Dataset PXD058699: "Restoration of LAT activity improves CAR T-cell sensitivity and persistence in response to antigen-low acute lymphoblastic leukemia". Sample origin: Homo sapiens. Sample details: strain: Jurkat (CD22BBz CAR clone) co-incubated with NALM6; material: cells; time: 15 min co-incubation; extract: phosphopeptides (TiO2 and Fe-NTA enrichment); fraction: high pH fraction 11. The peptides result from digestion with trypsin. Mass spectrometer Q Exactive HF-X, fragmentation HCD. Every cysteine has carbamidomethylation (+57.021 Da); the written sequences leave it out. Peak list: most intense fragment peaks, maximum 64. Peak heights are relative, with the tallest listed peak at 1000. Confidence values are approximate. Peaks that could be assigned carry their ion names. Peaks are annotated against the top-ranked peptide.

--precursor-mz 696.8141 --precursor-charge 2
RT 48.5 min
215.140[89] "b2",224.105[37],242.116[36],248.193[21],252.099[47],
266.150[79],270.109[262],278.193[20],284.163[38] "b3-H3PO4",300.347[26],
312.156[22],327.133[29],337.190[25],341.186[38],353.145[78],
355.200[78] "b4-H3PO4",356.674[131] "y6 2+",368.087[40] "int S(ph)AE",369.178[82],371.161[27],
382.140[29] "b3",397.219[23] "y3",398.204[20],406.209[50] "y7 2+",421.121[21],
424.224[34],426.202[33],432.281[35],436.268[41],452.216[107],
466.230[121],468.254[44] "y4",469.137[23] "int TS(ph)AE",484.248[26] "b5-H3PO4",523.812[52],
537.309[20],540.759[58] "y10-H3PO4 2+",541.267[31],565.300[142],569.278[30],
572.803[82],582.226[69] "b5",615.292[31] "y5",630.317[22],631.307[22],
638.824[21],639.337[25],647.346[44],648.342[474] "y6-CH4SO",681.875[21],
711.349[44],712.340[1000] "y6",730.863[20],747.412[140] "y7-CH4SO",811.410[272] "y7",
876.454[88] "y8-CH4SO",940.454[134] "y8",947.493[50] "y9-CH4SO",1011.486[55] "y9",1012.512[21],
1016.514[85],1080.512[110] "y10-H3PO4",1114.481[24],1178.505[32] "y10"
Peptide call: LTS(ph)AEVPM(ox)ATDR(+6), 0.99
Elemental formula: C47[13C]6H92N15O24PS; Calculated monoisotopic mass: 1391.6099 Da; Precursor mass error: +2.7 ppm; Protein: Rho family-interacting cell polarization regulator 2 (RIPOR2, Q9Y4F9); Location: 571-582; Neutral mass: 1391.614 Da; Residues whose order the peaks leave open: L1-T2, T10-R12